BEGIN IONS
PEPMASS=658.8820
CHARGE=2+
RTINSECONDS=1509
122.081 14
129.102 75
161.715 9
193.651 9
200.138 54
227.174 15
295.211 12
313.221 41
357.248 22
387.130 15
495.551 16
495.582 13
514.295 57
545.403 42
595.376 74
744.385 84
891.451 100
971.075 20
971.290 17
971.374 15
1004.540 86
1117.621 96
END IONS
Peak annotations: 200.138 (b2), 227.174 (internal IL), 295.211 (b3-H2O), 313.221 (b3), 514.295 (y4), 744.385 (y6), 891.451 (y7), 1004.540 (y8), 1117.621 (y9)
Call: AKILFTEPIER
ID confidence: confident
Other contenders: n/a
Modifications: none
Chemical formula: C61H101N15O17
Calculated mass: 1315.7500 Da
Share of listed intensity explained: 61%
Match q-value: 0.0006
From protein: Uncharacterized protein (SS50377_15104, V6LW95)
Location: 314-324
Protein's organism: Spironucleus salmonicida
Neutral mass: 1315.749 Da
Residues the ladder does not order: A1-K2, T6-E7, P8-R11

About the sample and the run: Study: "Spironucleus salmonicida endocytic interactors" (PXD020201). In terms of species, the sample is from Spironucleus salmonicida. The digestion used trypsin. The mass spectrometer used for acquisition was Orbitrap Fusion Lumos.